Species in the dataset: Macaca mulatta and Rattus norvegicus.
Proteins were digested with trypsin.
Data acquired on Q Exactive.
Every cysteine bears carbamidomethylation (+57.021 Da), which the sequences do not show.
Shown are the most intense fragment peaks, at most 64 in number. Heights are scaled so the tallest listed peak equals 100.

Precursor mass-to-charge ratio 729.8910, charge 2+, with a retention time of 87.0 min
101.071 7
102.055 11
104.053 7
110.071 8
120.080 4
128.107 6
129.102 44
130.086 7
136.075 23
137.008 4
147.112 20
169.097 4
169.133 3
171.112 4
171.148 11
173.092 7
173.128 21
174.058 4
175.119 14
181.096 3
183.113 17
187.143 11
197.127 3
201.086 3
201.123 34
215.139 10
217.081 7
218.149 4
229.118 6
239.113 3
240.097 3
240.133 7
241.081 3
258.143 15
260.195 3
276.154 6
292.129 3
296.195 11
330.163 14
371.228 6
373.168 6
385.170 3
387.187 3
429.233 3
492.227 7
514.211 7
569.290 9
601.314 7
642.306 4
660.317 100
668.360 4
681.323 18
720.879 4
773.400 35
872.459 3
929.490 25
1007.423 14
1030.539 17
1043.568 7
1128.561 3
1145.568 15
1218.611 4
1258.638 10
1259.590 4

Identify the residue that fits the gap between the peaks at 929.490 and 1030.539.
The distance between the peaks is 101.049, which fits the residue mass of threonine (T), 101.048.

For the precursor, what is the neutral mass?
That works out to 1457.767 Da: (m/z − 1.00728) × 2.

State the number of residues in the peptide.
The peptide is 14 residues long.

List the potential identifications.
VTLDTGVIPASEEK - 99%

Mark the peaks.
147.112 (y1), 276.154 (y2), 492.227 (y4), 660.317 (y6), 773.400 (y7), 929.490 (y9), 1030.539 (y10), 1145.568 (y11), 1258.638 (y12), 201.123 (b2), 429.233 (b4), 129.102 (y1-H2O), 130.086 (y1-NH3), 258.143 (y2-H2O), 387.187 (y3-H2O), 642.306 (y6-H2O), 183.113 (b2-H2O), 296.195 (b3-H2O), 569.290 (b6-H2O), 668.360 (b7-H2O), 173.128 (a2), 720.879 (precursor-H2O^2), 169.097 (int(PA)), 187.143 (int(TL-CO)), 197.127 (int(TL-H2O)), 215.139 (int(TL)), 217.081 (int(DT)), 229.118 (int(LD)), 330.163 (int(TLD)), 371.228 (int(TGVI)), 373.168 (int(DTGV)), 385.170 (int(PASE)), 514.211 (int(PASEE)), 102.055 (imm. E)

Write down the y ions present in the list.
y1, y2, y4, y6, y7, y9, y10, y11 and y12.

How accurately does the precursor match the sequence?
+4.2 ppm, based on a calculated m/z of 729.8879.

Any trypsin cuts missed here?
None were missed.